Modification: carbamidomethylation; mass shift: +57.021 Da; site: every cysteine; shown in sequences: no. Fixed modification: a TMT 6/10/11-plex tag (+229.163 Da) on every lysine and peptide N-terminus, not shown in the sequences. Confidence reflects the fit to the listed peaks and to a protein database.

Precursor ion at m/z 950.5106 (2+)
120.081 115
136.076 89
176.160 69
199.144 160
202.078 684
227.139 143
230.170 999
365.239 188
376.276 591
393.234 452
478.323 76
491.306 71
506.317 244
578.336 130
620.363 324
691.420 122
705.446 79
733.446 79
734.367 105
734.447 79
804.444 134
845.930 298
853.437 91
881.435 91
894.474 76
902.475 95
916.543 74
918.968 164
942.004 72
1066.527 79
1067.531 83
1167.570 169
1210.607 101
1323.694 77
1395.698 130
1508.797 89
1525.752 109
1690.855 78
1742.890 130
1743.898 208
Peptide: YINITDMELSDK (confident)
Modified residues: only the fixed ones
Elemental formula: C78[13C]8H140N16[15N]2O27S
Error: +0.1 ppm
Cleavages seen: 9 of 11
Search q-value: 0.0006
Order not fixed by the main ion series: D6-E8
Peak annotations: 136.08 Imm-Y, 230.17 tag ion, 365.24 a_1, 376.28 y_1, 393.23 b_1, 478.32 a_2, 491.31 y_2, 506.32 b_2, 578.34 y_3, 620.36 b_3, 691.42 y_4, 705.45 a_4, 733.45 b_4, 942.00 precursor-NH3^2, 1066.53 y_7, 1067.53 y_7 M+1, 1167.57 y_8

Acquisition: Sample origin: Chryseobacterium sp. P567. Recorded for this sample: strain: WX1; material: cells; time: 24 h; medium: doxycycline degradation medium. Protease: trypsin. How were the spectra acquired? On Orbitrap Exploris 480, using HCD.